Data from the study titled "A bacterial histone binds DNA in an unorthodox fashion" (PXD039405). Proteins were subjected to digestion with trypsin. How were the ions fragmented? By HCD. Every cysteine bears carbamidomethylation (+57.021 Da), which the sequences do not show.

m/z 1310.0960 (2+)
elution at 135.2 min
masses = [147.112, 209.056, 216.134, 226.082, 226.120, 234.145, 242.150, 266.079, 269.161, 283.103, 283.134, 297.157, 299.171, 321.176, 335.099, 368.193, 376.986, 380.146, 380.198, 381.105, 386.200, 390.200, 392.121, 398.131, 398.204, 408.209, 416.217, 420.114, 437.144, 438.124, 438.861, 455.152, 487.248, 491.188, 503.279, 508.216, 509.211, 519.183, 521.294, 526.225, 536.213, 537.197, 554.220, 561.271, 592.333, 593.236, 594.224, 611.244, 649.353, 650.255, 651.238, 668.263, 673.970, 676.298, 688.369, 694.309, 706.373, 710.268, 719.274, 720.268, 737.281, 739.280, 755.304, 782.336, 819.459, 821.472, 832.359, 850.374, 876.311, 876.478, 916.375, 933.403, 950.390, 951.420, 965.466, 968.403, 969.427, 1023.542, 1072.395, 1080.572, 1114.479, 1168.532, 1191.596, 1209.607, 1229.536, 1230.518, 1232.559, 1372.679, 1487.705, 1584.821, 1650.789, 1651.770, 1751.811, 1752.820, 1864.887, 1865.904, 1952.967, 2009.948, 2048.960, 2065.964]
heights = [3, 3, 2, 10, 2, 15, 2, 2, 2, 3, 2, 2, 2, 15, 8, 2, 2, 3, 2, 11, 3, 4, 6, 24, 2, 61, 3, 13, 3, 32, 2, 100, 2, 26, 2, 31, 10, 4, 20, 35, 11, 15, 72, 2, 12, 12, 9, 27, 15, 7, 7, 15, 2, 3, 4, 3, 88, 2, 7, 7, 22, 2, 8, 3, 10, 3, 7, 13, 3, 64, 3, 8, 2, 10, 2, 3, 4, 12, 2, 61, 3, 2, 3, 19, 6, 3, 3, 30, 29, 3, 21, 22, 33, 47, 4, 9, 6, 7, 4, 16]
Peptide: (-17.03)-QNGDGVGGSITYDYEGFGIGGAISSSK, 0.99
Mods: cyclisation to pyroglutamate on the N-terminus
Molecular formula: C113H167N29O43
Theoretical neutral mass: 2618.1773 Da
Mass error: +0.1 ppm
Explained intensity: 81%
Bonds covered: 25 of 26
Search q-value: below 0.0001
Order not fixed by the main ion series: Q1-N2
Fragment annotation: y1 +K at 147.112, y2 +S at 234.145, y3 +S at 321.176, y4 +S at 408.209, y5 +I at 521.294, y6 +A at 592.333, y7 +G at 649.353, y8 +G at 706.373, y9 +I at 819.459, y10 +G at 876.478, y11 +F at 1023.542, y12 +G at 1080.572, y13 +E at 1209.607, y14 +Y at 1372.679, y15 +D at 1487.705, y16 +Y at 1650.789, y17 +T at 1751.811, y18 +I at 1864.887, y21 +GGS at 2065.964, b2 +(-17.03)-QN at 226.082, b3 +G at 283.103, b4 +D at 398.131, b5 +G at 455.152, b6 +V at 554.220, b7 +G at 611.244, b8 +G at 668.263, b9 +S at 755.304, b11 +IT at 969.427, y2-H2O at 216.134, y4-H2O at 390.200, y5-H2O at 503.279, y8-H2O at 688.369, y13-H2O at 1191.596, y21-NH3 at 2048.960, b2-NH3 at 209.056, b3-NH3 at 266.079, b4-NH3 at 381.105, b5-H2O at 437.144, b5-NH3 at 438.124, b6-H2O at 536.213, b6-NH3 at 537.197, b7-H2O at 593.236, b7-NH3 at 594.224, b8-H2O at 650.255, b8-NH3 at 651.238, b9-H2O at 737.281, b10-H2O at 850.374, b11-H2O at 951.420, b12-H2O at 1114.479, a6 at 526.225, GAI internal at 242.150, IGGA internal at 299.171, TYD internal at 380.146, y17 13C at 1752.820